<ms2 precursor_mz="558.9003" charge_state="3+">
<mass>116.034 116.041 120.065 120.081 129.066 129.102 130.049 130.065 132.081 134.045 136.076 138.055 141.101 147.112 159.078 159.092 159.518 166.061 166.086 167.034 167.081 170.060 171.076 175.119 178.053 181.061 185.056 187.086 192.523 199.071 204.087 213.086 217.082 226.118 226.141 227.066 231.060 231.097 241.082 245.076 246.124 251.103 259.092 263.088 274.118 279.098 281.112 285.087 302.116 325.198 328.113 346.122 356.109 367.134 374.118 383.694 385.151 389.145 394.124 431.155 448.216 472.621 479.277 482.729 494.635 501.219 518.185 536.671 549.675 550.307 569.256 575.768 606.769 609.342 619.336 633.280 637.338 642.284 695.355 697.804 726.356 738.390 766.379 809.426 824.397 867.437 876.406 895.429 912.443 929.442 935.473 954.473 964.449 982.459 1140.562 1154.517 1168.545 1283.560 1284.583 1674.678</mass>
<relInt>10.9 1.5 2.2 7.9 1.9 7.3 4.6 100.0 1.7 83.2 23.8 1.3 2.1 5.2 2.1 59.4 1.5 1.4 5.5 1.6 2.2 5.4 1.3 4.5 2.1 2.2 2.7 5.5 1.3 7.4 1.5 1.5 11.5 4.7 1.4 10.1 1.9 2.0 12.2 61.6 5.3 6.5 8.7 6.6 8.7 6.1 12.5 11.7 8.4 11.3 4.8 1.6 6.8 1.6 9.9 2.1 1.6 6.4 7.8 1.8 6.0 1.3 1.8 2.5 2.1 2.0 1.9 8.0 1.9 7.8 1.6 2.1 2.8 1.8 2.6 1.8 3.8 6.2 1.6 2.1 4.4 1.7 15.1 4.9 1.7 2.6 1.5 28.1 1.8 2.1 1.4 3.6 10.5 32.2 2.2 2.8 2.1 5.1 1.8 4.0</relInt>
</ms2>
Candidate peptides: {"APRPQSEESWDEED": 0.99}
Mods: none
Monoisotopic mass: 1673.6805 Da
Matched intensity: 59%
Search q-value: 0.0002
Protein: Secretogranin-1 (CHGB, P05060)
Precursor neutral mass: 1673.679 Da
Peptide ends: one end was not made by the enzyme
Annotated peaks: 134.045: y1+ +D, 263.088: y2+ +E, 325.198: b3+ +APR, 550.307: b5+ +PQ, 637.338: b6+ +S, 766.379: b7+ +E, 383.694: b7++, 895.429: b8+ +E, 448.216: b8++, 982.459: b9+ +S, 1168.545: b10+ +W, 1283.560: b11+ +D, 642.284: b11++, 116.034: y1-H2O+, 245.076: y2-H2O+, 374.118: y3-H2O+, 619.336: b6-H2O+, 964.449: b9-H2O+, 482.729: b9-H2O++, 575.768: b10-H2O++, 633.280: b11-H2O++, 697.804: b12-H2O++, 141.101: a2+, 609.342: a6+, 738.390: a7+, 1674.678: prec+, 199.071: internal-SE-H2O, 217.082: internal-SE, 226.118: internal-PQ, 231.097: internal-EE-CO, 241.082: internal-EE-H2O, 246.124: internal-SW-CO, 259.092: internal-EE, 274.118: internal-SW, 302.116: internal-WD, 328.113: internal-SEE-H2O, 346.122: internal-SEE, 389.145: internal-SWD, 431.155: internal-WDE, 518.185: internal-ESWD, 159.092: immonium W

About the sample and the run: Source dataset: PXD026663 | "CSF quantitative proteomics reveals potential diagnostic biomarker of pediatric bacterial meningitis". The sample was sourced from Homo sapiens. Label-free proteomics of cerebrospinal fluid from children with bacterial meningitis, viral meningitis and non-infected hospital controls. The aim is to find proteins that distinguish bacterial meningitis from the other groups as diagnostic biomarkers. Recorded for this sample: material: cerebrospinal fluid. The enzyme used for digestion was trypsin. MS instrument: Q Exactive. Peaks come from MaxQuant's processed lists, in which most multiply charged fragments are given as 1+.